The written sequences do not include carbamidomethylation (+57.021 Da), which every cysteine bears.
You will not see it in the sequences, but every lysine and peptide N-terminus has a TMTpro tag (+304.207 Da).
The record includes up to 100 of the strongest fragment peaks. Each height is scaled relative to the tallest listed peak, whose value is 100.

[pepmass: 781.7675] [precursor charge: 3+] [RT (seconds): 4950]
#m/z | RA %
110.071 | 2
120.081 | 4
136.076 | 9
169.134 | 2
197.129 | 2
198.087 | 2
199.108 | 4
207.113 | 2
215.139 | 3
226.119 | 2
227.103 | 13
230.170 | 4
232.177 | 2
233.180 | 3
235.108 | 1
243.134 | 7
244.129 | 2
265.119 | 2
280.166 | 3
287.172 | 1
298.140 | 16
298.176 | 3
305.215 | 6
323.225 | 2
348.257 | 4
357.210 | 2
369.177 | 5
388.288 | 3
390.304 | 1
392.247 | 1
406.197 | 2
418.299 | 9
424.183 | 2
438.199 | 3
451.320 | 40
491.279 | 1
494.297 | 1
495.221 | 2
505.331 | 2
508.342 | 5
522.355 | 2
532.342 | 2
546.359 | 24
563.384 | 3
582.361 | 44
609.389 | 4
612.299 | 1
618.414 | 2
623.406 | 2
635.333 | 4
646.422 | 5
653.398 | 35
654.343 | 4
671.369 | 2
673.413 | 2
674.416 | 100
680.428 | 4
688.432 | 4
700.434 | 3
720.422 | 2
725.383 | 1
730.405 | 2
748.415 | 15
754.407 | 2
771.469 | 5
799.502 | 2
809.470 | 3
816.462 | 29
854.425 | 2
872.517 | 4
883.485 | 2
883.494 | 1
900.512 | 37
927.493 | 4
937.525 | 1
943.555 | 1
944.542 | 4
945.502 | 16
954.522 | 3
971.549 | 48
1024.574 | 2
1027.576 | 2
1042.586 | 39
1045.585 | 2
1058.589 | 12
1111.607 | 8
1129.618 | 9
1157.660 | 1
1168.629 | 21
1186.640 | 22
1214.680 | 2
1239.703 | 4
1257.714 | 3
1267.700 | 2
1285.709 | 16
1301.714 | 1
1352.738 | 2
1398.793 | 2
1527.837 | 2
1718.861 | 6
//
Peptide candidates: {"LQQPEAASGVLEYAMK": 0.99}
Backbone bonds with an ion: 15 of 15 | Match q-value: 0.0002 | From protein: Serine/threonine-protein kinase mTOR (Mtor, P42346) | Location: 1423-1438 | Organism: Rattus norvegicus | Observed mass: 2342.281 Da
Interpreted peaks:
136.076,imm Y
199.108,internal PE-CO
207.113,internal YA-CO
215.139,internal LE-CO
226.119,internal QP
227.103,internal PE
235.108,internal YA
243.134,internal LE
244.129,internal SGV
298.140,internal PEA
305.215,intact tag
369.177,internal PEAA
390.304,a1
406.197,internal LEY
418.299,b1
451.320,y1
546.359,b2
582.361,y2
646.422,a3
653.398,y3
674.416,b3
771.469,b4
816.462,y4
872.517,a5
883.485,b5-NH3
900.512,b5
927.493,y5-H2O
943.555,a6
945.502,y5
954.522,b6-NH3
971.549,b6
1024.574,b7-H2O
1042.586,b7
1058.589,y6
1111.607,b8-H2O
1129.618,b8
1157.660,y7
1168.629,b9-H2O
1186.640,b9
1214.680,y8
1257.714,a10
1267.700,b10-H2O
1285.709,b10
1301.714,y9
1398.793,b11
1527.837,b12

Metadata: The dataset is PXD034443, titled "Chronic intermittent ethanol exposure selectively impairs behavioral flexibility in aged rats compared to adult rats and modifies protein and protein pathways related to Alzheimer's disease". The biological material was derived from Rattus norvegicus. Sample conditions: material: hippocampus; time: aged (70 weeks old at start); tmt mix: ethanol gavage and water gavage rats; fraction: 4. Proteins were proteolysed with trypsin. MS instrument: Q Exactive HF.